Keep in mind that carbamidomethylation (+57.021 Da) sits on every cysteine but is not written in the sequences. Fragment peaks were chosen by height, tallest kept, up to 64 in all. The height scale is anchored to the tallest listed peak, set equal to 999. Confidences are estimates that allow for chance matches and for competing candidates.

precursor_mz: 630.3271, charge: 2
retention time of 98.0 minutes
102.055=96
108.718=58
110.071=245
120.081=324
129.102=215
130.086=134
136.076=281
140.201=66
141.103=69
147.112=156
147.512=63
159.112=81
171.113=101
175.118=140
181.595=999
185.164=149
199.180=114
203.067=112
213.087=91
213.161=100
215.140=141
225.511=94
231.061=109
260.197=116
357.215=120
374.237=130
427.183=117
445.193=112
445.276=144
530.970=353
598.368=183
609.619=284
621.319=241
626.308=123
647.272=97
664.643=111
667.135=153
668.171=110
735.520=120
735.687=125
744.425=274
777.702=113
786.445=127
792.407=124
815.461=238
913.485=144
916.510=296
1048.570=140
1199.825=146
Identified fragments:
129.102  y1-H2O
130.086  y1-NH3
147.112  y1
203.067  a2
231.061  b2
260.197  y2
357.215  y3-NH3
374.237  y3
427.183  b4-H2O
445.193  b4
445.276  y4
621.319  precursor-H2O^2
744.425  y7
815.461  y8
916.510  y9
Peptide: DDLTADALANLK
Estimated confidence: 99%
Competing matches: none found
Formula: C53H90N14O21
Calculated monoisotopic mass: 1258.6405 Da
Error: -0.7 ppm
Backbone bonds with an ion: 8 of 11
Taxon: Homo sapiens
Measured neutral mass: 1258.640 Da
Cleavage: one end was not made by the enzyme
Residues whose order the peaks leave open: D6-L8

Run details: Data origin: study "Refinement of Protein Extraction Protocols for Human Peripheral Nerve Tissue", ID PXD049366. The sample analysed here came from Homo sapiens. The digest was prepared with trypsin. Tandem mass spectra were obtained on Orbitrap Eclipse by means of HCD fragmentation.